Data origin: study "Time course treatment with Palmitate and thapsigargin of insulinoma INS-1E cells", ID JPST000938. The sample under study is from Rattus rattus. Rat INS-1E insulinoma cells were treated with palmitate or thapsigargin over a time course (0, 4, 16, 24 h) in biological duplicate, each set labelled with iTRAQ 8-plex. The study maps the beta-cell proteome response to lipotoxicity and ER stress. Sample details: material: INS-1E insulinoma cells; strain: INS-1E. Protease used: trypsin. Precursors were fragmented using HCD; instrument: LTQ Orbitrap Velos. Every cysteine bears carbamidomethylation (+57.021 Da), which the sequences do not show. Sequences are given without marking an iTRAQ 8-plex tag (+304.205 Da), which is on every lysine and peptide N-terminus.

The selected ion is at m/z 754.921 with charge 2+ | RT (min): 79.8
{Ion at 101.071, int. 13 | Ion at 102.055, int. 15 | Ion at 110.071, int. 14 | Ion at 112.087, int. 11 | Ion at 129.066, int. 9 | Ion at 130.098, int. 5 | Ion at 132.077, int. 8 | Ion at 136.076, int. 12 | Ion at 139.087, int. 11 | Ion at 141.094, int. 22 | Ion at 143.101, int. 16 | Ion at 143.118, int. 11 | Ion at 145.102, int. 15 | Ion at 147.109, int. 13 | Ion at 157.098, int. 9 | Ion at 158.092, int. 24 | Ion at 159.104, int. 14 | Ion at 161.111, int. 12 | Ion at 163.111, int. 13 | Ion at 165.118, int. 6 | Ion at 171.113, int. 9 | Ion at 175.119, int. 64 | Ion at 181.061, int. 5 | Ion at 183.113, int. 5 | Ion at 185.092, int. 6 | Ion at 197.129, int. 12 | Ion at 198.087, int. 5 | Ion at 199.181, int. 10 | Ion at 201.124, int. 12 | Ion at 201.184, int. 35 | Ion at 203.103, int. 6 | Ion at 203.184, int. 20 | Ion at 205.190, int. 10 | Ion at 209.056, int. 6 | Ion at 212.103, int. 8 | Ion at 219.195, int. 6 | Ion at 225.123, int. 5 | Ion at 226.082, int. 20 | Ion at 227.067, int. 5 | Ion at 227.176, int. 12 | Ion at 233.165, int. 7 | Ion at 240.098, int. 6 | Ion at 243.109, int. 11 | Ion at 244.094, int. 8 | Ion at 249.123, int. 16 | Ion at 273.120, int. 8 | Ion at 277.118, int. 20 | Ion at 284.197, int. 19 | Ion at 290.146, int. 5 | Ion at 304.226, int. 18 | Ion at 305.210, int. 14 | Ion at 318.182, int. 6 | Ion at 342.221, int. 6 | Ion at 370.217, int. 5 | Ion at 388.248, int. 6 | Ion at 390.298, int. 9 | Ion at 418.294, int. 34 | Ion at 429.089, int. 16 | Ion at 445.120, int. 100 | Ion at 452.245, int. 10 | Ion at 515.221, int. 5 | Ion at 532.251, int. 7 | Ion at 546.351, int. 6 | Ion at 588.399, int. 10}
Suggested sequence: LLGIFENQDR
Reliability: 99%
Mods: only the fixed ones; Monoisotopic mass: 1507.8301 Da; Intensity explained: 25%; Cleavages seen: 5 of 9; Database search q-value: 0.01
Fragment assignments: Imm-Q at 101.071 | Imm-E at 102.055 | Imm-R-NH3 at 112.087 | y1-NH3+ at 158.092 | y1+ at 175.119 | y2-NH3+ at 273.120 | y2+ at 290.146 | cleaved tag at 305.210 | a1+ at 390.298 | b1+ at 418.294 | y4-NH3+ at 515.221 | y4+ at 532.251 | b3+ at 588.399